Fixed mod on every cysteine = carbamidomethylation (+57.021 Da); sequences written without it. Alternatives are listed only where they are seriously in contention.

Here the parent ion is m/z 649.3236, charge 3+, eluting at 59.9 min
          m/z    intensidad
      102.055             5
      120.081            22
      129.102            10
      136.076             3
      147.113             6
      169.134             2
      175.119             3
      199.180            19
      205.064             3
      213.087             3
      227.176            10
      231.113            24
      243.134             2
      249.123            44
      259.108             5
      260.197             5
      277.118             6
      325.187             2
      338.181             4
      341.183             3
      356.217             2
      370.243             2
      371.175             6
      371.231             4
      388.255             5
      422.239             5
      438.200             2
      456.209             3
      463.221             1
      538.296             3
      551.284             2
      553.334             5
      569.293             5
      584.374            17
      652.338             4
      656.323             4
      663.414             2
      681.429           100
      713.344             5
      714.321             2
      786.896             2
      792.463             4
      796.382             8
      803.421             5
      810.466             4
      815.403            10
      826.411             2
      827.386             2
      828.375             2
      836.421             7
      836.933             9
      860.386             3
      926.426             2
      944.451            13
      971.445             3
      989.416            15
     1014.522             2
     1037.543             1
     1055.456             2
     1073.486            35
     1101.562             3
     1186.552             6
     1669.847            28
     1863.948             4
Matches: {"EFPDKDLSGM[Oxidation]EPPVQLK": 0.99}
Precursor mass error: -0.7 ppm
Matched intensity: 58%
Bonds covered: 10 of 16
Labelled peaks:
  147.113 y1
  260.197 y2
  388.255 y3
  584.374 y5
  681.429 y6
  810.466 y7
  1014.522 y9
  1101.562 y10
  551.284 y10++
  786.896 y14++
  1669.847 y15
  277.118 b2
  129.102 y1-H2O
  370.243 y3-H2O
  371.231 y3-NH3
  792.463 y7-H2O
  259.108 b2-H2O
  827.386 b7-H2O
  828.375 b7-NH3
  971.445 b9-H2O
  102.055 a1
  249.123 a2
  205.064 internal GM[Oxidation]
  213.087 internal PD
  325.187 internal PVQ
  341.183 internal PDK
  422.239 internal PPVQ
  456.209 internal PDKD
  569.293 internal PDKDL
  656.323 internal PDKDLS
  120.081 immonium F

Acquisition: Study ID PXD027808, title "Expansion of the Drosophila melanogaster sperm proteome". In terms of species, the sample is from Drosophila melanogaster. Recorded for this sample: strain: w1118; material: sperm from seminal vesicles; time: 7 days old; medium: cornmeal medium. The proteins were cleaved with trypsin. Spectra from Q Exactive.